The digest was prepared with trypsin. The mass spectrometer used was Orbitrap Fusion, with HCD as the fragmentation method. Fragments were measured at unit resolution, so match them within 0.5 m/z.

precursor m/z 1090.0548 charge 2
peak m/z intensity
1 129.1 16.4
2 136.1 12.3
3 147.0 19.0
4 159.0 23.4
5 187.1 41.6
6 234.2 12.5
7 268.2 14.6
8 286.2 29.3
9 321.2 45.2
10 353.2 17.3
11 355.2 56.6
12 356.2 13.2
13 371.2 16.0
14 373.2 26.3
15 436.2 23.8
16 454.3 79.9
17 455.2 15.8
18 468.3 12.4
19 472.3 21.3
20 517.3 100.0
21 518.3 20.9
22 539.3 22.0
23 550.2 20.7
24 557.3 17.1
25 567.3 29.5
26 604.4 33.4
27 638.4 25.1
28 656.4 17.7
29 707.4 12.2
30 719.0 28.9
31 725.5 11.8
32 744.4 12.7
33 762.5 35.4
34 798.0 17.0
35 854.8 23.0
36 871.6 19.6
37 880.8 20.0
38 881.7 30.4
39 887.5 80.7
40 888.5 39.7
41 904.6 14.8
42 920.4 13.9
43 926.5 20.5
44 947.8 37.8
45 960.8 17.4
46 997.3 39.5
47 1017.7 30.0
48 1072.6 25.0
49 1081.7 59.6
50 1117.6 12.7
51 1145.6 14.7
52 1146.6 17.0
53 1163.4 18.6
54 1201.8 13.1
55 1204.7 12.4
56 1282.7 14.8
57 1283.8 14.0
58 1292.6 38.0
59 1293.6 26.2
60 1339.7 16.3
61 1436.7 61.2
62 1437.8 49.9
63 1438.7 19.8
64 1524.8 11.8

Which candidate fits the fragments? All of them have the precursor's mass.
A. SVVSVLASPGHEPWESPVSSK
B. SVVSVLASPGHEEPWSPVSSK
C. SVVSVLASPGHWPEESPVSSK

Option: B; peptide: SVVSVLASPGHEEPWSPVSSK.

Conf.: 0.99
Peak identities: y1-18 (129.1) | y1 (147.0) | b2 (187.1) | y2 (234.2) | b3-18 (268.2) | b3 (286.2) | y3 (321.2) | b4-18 (355.2) | b4-18 13C (356.2) | b4 (373.2) | b5-18 (454.3) | b5-18 13C (455.2) | b5 (472.3) | y5 (517.3) | y5 13C (518.3) | b6-18 (567.3) | y6 (604.4) | b7-18 (638.4) | b7 (656.4) | y13^2 (719.0) | b8-18 (725.5) | y14^2 (762.5) | y15^2 (798.0) | y8 (887.5) | y8 13C (888.5) | y18^2 (947.8) | y19^2 (997.3) | y10 (1145.6) | y11 (1282.7) | y11 13C (1283.8) | b13 (1292.6) | b13 13C (1293.6) | y12 (1339.7) | y13 (1436.7) | y13 13C (1437.8)